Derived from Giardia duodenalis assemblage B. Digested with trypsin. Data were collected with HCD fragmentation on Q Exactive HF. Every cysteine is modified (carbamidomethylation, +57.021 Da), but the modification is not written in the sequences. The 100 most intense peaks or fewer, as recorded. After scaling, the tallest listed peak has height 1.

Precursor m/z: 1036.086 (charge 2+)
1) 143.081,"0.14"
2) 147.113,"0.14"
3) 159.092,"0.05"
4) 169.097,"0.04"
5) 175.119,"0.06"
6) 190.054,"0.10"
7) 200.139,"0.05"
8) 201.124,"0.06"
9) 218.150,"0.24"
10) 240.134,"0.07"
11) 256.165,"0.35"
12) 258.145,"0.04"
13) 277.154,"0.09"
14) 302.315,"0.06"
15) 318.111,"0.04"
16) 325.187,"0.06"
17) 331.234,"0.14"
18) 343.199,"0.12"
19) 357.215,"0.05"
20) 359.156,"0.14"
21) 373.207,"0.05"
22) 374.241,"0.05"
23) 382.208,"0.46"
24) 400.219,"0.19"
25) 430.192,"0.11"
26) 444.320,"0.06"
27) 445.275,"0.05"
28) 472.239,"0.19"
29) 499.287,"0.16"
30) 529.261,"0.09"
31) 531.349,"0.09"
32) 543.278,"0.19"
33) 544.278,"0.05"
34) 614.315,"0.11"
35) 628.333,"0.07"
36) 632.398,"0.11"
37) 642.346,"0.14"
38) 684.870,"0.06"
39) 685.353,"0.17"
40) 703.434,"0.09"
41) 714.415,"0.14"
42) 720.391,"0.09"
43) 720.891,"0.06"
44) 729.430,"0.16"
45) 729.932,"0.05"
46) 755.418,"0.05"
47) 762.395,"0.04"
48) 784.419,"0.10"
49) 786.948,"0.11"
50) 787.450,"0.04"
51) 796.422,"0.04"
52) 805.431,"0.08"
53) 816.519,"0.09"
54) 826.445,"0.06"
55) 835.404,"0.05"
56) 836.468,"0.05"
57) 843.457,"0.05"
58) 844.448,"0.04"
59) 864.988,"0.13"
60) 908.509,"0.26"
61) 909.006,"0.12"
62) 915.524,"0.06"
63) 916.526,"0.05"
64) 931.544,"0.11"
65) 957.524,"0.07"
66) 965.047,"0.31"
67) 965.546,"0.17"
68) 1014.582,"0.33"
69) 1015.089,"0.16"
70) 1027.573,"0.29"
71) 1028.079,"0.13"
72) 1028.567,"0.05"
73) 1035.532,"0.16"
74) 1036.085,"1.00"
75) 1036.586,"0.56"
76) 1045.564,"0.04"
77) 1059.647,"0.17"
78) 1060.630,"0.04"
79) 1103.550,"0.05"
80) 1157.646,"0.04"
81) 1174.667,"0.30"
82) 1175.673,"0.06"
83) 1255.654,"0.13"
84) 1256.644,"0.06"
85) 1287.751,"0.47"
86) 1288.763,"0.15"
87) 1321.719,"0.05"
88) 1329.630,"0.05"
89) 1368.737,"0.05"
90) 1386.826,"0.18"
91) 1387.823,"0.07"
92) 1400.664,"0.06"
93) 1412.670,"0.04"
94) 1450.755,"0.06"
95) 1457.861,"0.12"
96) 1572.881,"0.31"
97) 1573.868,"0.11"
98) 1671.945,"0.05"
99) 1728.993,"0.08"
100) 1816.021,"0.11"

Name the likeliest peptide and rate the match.
(carb)-VISGVDAVIDKDLATSLLAK, 90%

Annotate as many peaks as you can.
{"1036.085": "precursor^2+", "1036.586": "precursor^2+ isotope", "1287.751": "y12", "382.208": "b4-H2O", "256.165": "b2", "965.047": "y19^2+", "1572.881": "y15", "1174.667": "y11", "1027.573": "precursor-NH3^2+", "908.509": "y18^2+", "218.150": "y2", "400.219": "b4", "472.239": "int IDKD", "1386.826": "y13", "1059.647": "y10", "965.546": "y19^2+ isotope", "685.353": "b7", "499.287": "b5", "729.430": "y14^2+", "1288.763": "y12 isotope", "147.113": "y1", "143.081": "b1", "359.156": "int DKD", "331.234": "y3", "1255.654": "b12", "1028.079": "precursor-NH3^2+ isotope", "864.988": "y17^2+", "343.199": "b3", "909.006": "y18^2+ isotope", "1457.861": "y14", "931.544": "y9", "1816.021": "y18", "632.398": "y6", "614.315": "b6", "786.948": "y15^2+", "784.419": "b8", "531.349": "y5", "816.519": "y8", "720.391": "b14^2+", "703.434": "y7", "805.431": "b16-H2O^2+", "240.134": "int ISG-H2O", "1387.823": "y13 isotope", "628.333": "b12^2+", "684.870": "b13^2+", "201.124": "y2-NH3", "1175.673": "y11 isotope", "444.320": "y4", "325.187": "b3-H2O", "720.891": "b14^2+ isotope", "1671.945": "y16", "200.139": "y2-H2O", "729.932": "y14^2+ isotope", "373.207": "int LATS", "357.215": "int IDK", "1368.737": "b13", "1157.646": "y11-NH3", "258.145": "int ISG", "762.395": "b15-NH3^2+", "787.450": "y15^2+ isotope"}

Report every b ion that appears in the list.
b1, b2, b3, b4, b5, b6, b7, b8, b12, b13 and b14.

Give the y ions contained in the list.
y1, y2, y3, y4, y5, y6, y7, y8, y9, y10, y11, y12, y13, y14, y15, y16, y17, y18 and y19.

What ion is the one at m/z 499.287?
The peak at m/z 499.287 is b5: the first 5 residues (VISGV), charge 1+.

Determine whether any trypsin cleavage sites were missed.
Missed after K11; count 1.